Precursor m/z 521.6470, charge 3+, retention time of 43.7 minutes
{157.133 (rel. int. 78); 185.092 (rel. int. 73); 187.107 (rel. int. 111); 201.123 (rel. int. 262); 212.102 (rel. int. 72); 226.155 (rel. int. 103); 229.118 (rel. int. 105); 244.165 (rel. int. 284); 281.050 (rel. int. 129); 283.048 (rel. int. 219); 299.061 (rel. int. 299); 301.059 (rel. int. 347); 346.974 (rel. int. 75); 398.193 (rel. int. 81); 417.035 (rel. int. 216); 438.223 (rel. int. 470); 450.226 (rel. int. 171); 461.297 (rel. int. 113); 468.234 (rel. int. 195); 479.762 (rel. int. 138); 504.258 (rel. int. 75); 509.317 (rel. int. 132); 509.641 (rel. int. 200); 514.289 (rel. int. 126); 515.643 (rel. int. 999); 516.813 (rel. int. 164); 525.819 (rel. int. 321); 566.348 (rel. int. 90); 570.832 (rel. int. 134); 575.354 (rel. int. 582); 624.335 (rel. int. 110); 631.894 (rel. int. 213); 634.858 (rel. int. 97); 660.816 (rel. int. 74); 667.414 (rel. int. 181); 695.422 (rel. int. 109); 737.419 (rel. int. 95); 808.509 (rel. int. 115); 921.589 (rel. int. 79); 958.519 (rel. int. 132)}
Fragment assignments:
y2: 244.165
y4: 509.317
y5: 695.422
y6: 808.509
y7: 921.589
y7^2+: 461.297
y8^2+: 525.819
y9^2+: 575.354
y10^2+: 631.894
y11^2+: 667.414
y2-H2O: 226.155
y8-H2O^2+: 516.813
y9-H2O^2+: 566.348
b2-H2O: 212.102
b6-H2O: 624.335
b7-H2O: 737.419
precursor-H2O^3+: 515.643
VE-CO internal: 201.123
VE internal: 229.118
Candidates:
#1 QTALVELLK[+58.0055]HKPK (prob. 0.75)
#2 something else (prob. 0.25)
Observed mass: 1561.919 Da

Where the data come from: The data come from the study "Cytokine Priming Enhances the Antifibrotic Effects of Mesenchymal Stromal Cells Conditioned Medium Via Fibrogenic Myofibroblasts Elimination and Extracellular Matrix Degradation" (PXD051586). Material from Homo sapiens was analysed. Experimental condition: strain: adipose-derived mesenchymal stromal cells; material: conditioned medium; treatment: none (resting); extract: proteins retained on 3 kDa filter. The digesting enzyme was trypsin. Instrument = Orbitrap Fusion.